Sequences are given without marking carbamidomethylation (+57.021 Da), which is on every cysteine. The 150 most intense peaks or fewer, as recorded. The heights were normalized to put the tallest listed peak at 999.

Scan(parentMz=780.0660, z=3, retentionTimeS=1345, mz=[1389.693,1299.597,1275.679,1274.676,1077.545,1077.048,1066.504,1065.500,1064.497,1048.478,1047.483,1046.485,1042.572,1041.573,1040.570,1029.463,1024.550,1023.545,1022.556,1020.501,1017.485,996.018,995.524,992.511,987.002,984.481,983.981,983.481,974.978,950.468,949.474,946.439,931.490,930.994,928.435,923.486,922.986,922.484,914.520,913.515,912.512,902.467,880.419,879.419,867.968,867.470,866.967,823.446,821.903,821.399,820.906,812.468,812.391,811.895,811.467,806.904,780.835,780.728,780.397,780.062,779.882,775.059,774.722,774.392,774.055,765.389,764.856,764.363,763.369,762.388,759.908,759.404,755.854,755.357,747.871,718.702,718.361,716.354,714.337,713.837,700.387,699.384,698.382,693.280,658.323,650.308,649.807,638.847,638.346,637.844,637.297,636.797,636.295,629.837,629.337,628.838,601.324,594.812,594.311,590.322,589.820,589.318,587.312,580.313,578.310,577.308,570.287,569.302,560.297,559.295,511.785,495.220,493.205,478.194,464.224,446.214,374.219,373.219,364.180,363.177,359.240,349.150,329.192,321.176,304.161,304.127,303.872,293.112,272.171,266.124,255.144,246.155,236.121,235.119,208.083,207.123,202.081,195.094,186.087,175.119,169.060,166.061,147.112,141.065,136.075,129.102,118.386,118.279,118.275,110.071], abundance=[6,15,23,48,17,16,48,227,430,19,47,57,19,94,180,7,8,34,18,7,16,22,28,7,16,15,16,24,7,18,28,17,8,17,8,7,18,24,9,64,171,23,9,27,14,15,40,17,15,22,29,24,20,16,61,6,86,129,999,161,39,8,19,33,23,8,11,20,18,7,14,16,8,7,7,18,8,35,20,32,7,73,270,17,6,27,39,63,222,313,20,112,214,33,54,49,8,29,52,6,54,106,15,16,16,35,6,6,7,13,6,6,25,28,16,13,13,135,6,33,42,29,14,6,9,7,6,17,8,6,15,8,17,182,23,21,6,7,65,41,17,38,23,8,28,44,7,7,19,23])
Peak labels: Imm-H (110.071) | Imm-Y (136.075) | b2-17 (169.060) | y1 (175.119) | b2 (186.087) | int. PH-28 (207.123) | int. PH (235.119) | int. PH 13C (236.121) | y2-17 (255.144) | int. HQ (266.124) | y2 (272.171) | int. YE (293.112) | b3 (349.150) | int. PHQ (363.177) | int. PHQ 13C (364.180) | y3 (373.219) | y3 13C (374.219) | int. PHQT (464.224) | b4 (478.194) | y9-18^2+ (511.785) | int. PHQTL (577.308) | int. PHQTL 13C (578.310) | y10-18^2+ (580.313) | y10^2+ (589.318) | y10^2+ 13C (589.820) | y10^2+ 13C2 (590.322) | y5 (601.324) | y11-18^2+ (628.838) | y11-17^2+ (629.337) | y11-17^2+ 13C (629.837) | y11^2+ (637.844) | y11^2+ 13C (638.346) | y11^2+ 13C2 (638.847) | b11^2+ (649.807) | b11^2+ 13C (650.308) | b6 (693.280) | y6 (698.382) | y6 13C (699.384) | y6 13C2 (700.387) | b12^2+ (713.837) | b12^2+ 13C (714.337) | b13-18^2+ (755.357) | b13-17^2+ (755.854) | y13^2+ (759.404) | y13^2+ 13C (759.908) | b13^2+ (764.363) | precursor-18^3+ (774.055) | precursor-18^3+ 13C (774.392) | precursor-18^3+ 13C2 (774.722) | precursor-18^3+ 13C3 (775.059) | precursor^3+ (780.062) | y7 (811.467) | b14-18^2+ (811.895) | b14-17^2+ (812.391) | y7 13C (812.468) | b14^2+ (820.906) | y14^2+ (823.446) | y15^2+ (866.967) | y15^2+ 13C (867.470) | y15^2+ 13C2 (867.968) | y8 (912.512) | y8 13C (913.515) | y8 13C2 (914.520) | y16-17^2+ (922.484) | y16-17^2+ 13C (922.986) | y16-17^2+ 13C2 (923.486) | y16^2+ (930.994) | y16^2+ 13C (931.490) | b8 (949.474) | b17-17^2+ (974.978) | b17^2+ (983.481) | b17^2+ 13C (983.981) | b17^2+ 13C2 (984.481) | y17-17^2+ (987.002) | y17^2+ (995.524) | y17^2+ 13C (996.018) | y9-18 (1022.556) | y9-17 (1023.545) | y9-17 13C (1024.550) | y9 (1040.570) | y9 13C (1041.573) | y9 13C2 (1042.572) | b9-18 (1046.485) | b9-18 13C (1047.483) | b9-18 13C2 (1048.478) | b9 (1064.497) | b9 13C (1065.500) | b9 13C2 (1066.504) | y18^2+ (1077.048) | y18^2+ 13C (1077.545) | y11 (1274.676) | y11 13C (1275.679)
Top candidate: ANYEQSKKDPHQTLPLDTPR
Probability: 99%
Calculated mass: 2337.1713 Da | Error: +2.1 ppm | Explained intensity: 65% | Backbone bonds with an ion: 17 of 19 | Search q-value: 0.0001 | Organism: Homo sapiens | Measured neutral mass: 2337.176 Da

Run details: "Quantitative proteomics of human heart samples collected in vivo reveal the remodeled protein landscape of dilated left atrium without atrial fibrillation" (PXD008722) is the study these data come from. The biological material was derived from Homo sapiens. Conditions of this sample: material: right atrium biopsy; clinical group: mitral valve regurgitation; fraction: 4. Protease used: trypsin. Instrument: Q Exactive, HCD.